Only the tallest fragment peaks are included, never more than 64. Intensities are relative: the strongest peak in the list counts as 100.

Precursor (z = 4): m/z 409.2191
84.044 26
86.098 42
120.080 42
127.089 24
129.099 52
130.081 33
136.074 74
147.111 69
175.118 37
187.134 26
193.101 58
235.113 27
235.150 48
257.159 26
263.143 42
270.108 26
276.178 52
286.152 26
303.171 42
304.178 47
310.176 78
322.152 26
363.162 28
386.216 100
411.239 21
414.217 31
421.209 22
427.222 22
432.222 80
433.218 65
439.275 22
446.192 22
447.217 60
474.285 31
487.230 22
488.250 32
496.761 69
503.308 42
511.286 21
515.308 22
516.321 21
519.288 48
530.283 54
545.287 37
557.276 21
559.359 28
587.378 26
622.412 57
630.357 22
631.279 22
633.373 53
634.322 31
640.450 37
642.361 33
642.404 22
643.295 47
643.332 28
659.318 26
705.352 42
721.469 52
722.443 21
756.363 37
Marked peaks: [(84.044, "Imm-E-H2O"), (86.098, "Imm-L/I"), (120.080, "Imm-F"), (175.118, "y1"), (276.178, "a2"), (286.152, "y2-NH3"), (304.178, "b2"), (414.217, "y3-H2O"), (432.222, "y3"), (447.217, "b7^2+"), (488.250, "b8-NH3^2+"), (496.761, "b8^2+"), (530.283, "b4"), (545.287, "b9^2+"), (642.361, "y5"), (659.318, "b5"), (756.363, "b6")]
Interpretation: RFPEEPHVPLEQR
P(correct): 99%
Alternative assignments: n/a
Molecular formula: C73H112N22O21; Precursor mass error: +6.1 ppm; Share of listed intensity explained: 30%; Backbone bonds with an ion: 9 of 12; From protein: 5'(3')-deoxyribonucleotidase, cytosolic type (NT5C, Q8TCD5); Location: 29-41; Protein's organism: Homo sapiens; Measured neutral mass: 1632.847 Da; Stretches of unproven order: R1-F2, P3-E4, E11-Q12

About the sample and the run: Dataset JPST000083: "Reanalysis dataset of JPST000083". The sample originates from Homo sapiens. Conditions of this sample: strain: 414C2 induced pluripotent stem cell line; material: cells. Cleaved with trypsin. Instrument for these spectra: TripleTOF 5600.